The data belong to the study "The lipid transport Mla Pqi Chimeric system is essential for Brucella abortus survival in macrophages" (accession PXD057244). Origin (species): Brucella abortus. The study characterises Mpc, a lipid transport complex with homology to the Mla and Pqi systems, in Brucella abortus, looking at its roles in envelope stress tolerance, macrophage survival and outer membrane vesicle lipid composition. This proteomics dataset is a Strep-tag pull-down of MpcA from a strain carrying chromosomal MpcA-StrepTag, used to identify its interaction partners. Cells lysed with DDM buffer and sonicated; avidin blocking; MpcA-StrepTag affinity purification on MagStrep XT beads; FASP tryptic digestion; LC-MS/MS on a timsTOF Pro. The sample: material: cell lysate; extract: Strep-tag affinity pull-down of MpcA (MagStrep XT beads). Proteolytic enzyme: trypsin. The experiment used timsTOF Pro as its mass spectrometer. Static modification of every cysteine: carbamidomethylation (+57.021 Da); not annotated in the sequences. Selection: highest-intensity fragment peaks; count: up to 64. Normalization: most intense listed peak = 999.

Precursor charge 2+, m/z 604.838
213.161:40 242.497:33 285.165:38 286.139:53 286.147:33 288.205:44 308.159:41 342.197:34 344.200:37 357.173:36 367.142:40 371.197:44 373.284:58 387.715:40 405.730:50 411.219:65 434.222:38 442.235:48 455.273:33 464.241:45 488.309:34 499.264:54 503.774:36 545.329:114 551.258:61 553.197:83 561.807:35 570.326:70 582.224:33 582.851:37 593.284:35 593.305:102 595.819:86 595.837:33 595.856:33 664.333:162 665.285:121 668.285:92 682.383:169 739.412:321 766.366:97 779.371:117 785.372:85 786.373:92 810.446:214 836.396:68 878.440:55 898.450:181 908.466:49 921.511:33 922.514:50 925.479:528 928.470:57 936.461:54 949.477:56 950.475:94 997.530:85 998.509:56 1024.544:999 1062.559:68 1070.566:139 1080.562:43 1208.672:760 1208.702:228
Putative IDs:
- ALVDAGHGDLIK, probability 99%
Formula: C53H89N15O17
Theoretical neutral mass: 1207.6561 Da
Share of listed intensity explained: 56%
Precursor neutral mass: 1207.661 Da
Residues whose order the peaks leave open: A1-L2
Ions assigned: y3 at 373.284, y4 at 488.309, y5 at 545.329, y6 at 682.383, y7 at 739.412, y8 at 810.446, y8(2+) at 405.730, y9 at 925.479, y10 at 1024.544, b7 at 664.333, b9 at 836.396, b10 at 949.477, b11 at 1062.559, y10-H2O(2+) at 503.774, precursor-H2O(2+) at 595.837, precursor at 1208.672, int. LV at 213.161, int. VDA at 286.139